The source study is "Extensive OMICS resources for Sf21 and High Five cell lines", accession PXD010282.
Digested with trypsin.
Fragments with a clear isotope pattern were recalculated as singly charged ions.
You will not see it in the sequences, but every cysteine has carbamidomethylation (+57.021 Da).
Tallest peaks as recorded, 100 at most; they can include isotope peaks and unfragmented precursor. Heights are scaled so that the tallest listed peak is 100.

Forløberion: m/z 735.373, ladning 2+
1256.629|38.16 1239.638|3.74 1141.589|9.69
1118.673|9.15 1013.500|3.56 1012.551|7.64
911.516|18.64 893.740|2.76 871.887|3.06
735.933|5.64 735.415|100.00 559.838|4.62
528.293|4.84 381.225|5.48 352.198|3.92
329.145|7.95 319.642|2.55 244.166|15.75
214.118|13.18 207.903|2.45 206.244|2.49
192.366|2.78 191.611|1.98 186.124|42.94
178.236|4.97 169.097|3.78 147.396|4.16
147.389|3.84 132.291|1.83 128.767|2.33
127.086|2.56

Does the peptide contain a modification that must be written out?
None.

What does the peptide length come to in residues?
Length: 13 residues.

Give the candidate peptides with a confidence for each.
NVDETGNVIFHPK (0.99)

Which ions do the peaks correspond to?
244.166 -> y2; 381.225 -> y3; 528.293 -> y4; 911.516 -> y8; 1012.551 -> y9; 1141.589 -> y10; 1256.629 -> y11; 214.118 -> b2; 329.145 -> b3; 186.124 -> a2

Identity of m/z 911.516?
m/z 911.516, ion y8, the last 8 residues (GNVIFHPK), charge 1+.